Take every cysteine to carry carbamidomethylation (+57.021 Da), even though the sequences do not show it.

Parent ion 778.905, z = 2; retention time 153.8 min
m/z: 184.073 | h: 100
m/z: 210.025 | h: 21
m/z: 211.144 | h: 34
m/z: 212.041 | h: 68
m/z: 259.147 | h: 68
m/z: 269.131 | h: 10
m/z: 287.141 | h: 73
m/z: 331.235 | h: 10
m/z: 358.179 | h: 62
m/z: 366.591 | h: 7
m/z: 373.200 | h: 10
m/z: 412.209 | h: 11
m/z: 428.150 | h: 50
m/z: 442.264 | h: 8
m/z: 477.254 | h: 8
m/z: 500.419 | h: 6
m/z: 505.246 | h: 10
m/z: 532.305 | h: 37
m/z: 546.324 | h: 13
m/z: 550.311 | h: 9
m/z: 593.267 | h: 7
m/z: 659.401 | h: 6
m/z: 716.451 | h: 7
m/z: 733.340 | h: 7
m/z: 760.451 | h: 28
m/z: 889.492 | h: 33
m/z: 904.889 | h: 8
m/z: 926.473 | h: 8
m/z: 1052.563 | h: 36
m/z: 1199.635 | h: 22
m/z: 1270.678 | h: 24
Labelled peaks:
m/z 259.147: a2
m/z 269.131: b2-H2O
m/z 287.141: b2
m/z 331.235: y3
m/z 358.179: b3
m/z 442.264: y4-NH3
m/z 477.254: a4
m/z 505.246: b4
m/z 546.324: y5
m/z 659.401: y6
m/z 760.451: y7
m/z 889.492: y8
m/z 1052.563: y9
m/z 1199.635: y10
m/z 1270.678: y11
Top hit: (+26.02)-LM(+15.99)AFYETISQAIK
Conf.: probable
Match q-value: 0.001 | From protein: Apolipoprotein A-I (APOA1, B5XBH3) | Organism: Salmo salar | Stretches of unproven order: L1-M2, S9-Q10, A11-K13

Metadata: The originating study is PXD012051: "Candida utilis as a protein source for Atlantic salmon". Sample origin: Salmo salar. Recorded for this sample: material: blood plasma. The digestion used trypsin. Spectra from Q Exactive.